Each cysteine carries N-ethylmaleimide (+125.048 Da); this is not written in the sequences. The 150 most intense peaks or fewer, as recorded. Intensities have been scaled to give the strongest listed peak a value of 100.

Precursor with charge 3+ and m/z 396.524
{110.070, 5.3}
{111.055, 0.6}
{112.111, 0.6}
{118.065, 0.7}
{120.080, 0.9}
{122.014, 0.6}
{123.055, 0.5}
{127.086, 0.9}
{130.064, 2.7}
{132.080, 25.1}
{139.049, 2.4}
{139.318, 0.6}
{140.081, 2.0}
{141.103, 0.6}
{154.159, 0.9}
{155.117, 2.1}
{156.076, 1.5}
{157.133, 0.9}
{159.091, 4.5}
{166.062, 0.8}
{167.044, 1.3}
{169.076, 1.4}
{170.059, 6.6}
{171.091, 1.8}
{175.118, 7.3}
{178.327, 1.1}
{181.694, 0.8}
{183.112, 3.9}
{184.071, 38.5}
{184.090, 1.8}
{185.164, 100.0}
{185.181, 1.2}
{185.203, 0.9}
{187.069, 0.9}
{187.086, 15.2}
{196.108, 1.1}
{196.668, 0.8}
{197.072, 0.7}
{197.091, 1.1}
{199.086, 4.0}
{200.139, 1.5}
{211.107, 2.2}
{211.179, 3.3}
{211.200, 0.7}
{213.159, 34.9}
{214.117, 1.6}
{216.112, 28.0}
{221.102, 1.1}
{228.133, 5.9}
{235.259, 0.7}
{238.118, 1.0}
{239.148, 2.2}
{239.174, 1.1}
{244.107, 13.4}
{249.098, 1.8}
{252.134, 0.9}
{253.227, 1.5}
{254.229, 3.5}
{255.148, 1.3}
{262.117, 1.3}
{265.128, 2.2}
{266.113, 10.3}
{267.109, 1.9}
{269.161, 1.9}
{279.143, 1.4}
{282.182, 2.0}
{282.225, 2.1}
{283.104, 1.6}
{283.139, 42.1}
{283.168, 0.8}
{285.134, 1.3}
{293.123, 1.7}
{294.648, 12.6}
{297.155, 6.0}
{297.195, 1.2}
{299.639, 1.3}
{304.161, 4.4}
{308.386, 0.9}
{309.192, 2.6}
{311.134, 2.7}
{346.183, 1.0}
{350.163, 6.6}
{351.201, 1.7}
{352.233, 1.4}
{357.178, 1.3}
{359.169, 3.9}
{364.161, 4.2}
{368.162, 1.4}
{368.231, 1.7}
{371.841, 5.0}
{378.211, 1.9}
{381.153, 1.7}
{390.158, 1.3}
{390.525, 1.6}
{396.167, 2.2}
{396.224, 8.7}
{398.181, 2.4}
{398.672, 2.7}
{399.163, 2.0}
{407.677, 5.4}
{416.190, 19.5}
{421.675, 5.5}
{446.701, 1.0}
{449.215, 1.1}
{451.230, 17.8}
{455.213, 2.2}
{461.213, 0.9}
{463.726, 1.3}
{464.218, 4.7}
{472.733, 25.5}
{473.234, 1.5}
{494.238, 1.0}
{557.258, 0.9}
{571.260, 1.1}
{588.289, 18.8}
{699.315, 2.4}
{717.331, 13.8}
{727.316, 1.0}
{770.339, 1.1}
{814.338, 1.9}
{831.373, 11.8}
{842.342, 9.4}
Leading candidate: GWLNEHFER
Estimated confidence: confident, 99%
Modifications: none
Formula: C54H74N16O15
Calculated mass: 1186.5520 Da
Neutral mass: 1186.550 Da
Peak assignments: y1 = 175.118, y2 = 304.161, y3 = 451.230, y4 = 588.289, y4++ = 294.648, y5 = 717.331, y5++ = 359.169, y6 = 831.373, y6++ = 416.190, y7++ = 472.733, b2 = 244.107, y4-NH3 = 571.260, y5-H2O = 699.315, y5-H2O++ = 350.163, y6-NH3++ = 407.677, y7-H2O++ = 463.726, y7-NH3++ = 464.218, y8-NH3++ = 557.258, a2 = 216.112, prec-H2O+++ = 390.525, int LNE = 357.178, int NEH = 381.153, int LNEH = 494.238, imm H = 110.070, imm F = 120.080, imm W = 159.091, y7++ iso1 = 473.234

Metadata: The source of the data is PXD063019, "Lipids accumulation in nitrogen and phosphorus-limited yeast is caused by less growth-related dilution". The study covers Yarrowia lipolytica and Rhodotorula toruloides. Conditions of this sample: strain: IFO0880; material: cells; method: label-free data-dependent acquisition, Orbitrap Fusion Lumos. The peptides come from proteins digested with trypsin. The method of fragmentation was HCD.